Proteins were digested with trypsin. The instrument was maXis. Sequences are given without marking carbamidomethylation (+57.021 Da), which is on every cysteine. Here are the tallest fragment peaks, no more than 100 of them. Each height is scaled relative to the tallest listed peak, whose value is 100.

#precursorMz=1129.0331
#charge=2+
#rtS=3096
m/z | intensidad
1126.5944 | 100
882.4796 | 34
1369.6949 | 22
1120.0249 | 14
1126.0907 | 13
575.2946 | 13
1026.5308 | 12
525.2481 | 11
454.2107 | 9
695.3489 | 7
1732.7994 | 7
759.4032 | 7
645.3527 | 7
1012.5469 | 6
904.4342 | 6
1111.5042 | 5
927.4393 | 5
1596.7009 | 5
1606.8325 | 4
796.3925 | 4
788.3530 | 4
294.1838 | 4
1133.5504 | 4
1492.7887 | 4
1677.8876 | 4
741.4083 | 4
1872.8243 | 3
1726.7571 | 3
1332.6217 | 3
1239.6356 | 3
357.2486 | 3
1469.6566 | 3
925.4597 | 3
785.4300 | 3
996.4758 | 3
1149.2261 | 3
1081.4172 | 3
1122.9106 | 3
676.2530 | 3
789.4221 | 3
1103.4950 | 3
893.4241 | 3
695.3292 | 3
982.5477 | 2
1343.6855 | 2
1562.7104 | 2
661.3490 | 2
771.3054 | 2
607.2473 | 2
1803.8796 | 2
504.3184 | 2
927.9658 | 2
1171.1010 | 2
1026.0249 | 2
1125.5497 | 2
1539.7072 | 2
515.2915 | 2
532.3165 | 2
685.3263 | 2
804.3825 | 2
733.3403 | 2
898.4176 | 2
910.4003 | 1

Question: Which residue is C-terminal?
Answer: K (lysine).

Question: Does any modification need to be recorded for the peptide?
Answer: Nope.

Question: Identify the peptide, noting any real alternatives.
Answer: GTLLFEQDQNWETGLACFK 99%

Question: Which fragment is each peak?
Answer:
294.1838 → y2
454.2107 → y3
504.3184 → a5
525.2481 → y4
532.3165 → b5
661.3490 → b6
695.3489 → y6
789.4221 → b7
796.3925 → y7
904.4342 → b8
925.4597 → y8
1111.5042 → y9
1120.0249 → precursor-H2O++
1332.6217 → b11
1562.7104 → b13
1596.7009 → y13
1732.7994 → b15
1803.8796 → b16
1872.8243 → y15

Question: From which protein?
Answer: Signal recognition particle subunit SRP68 (At5g61970, A0A654GEA1), residues 164 to 182 (shared; other genes: 1).

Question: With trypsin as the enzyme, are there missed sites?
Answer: No missed cleavages.